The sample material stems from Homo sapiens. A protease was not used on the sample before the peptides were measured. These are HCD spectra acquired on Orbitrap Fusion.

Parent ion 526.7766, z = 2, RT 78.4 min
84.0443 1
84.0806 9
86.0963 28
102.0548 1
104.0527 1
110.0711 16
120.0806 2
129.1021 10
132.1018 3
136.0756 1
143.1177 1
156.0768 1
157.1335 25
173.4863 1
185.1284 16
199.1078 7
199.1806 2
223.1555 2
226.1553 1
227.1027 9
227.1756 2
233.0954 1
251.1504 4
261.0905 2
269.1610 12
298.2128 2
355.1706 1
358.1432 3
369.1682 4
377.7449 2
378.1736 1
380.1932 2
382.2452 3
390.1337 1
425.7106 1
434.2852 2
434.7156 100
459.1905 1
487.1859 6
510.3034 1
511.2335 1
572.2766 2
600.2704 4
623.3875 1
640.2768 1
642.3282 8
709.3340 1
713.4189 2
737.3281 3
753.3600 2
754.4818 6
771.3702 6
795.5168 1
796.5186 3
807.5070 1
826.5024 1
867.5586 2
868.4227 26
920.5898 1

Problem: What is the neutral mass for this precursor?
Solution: M = (m/z − 1.00728) × 2 = 1051.539 Da.

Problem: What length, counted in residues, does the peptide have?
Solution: Length: 9 residues.

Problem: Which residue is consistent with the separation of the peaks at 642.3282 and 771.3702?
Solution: The two peaks differ by 129.0420; this matches glutamate (E), residue mass 129.0426.

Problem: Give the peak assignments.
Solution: 434.7156 [y7^2+], 86.0963 [immonium L/I], 868.4227 [y7], 157.1335 [a2], 110.0711 [immonium H], 185.1284 [b2], 269.1610 [y2], 227.1027 [internal PE], 642.3282 [y5], 199.1078 [internal PE-CO], 487.1859 [internal PEME], 771.3702 [y6], 251.1504 [y2-H2O], 600.2704 [internal PEMEI], 382.2452 [y3], 358.1432 [internal PEM], 132.1018 [y1], 737.3281 [internal PEMEIH], 261.0905 [internal EM], 380.1932 [internal EIH], 753.3600 [y6-H2O], 511.2335 [internal MEIH], 102.0548 [immonium E], 390.1337 [internal EME], 104.0527 [immonium M], 233.0954 [internal EM-CO], 425.7106 [y7-H2O^2+], 84.0443 [immonium E-H2O]

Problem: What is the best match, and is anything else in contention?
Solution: ALPEMEIHL
Probability: 99%

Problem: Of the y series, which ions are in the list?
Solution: y1, y2, y3, y5, y6 and y7.

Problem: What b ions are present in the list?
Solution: b2.

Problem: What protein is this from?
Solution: Heat shock protein 75 kDa, mitochondrial (TRAP1, Q12931), residues 137 to 145.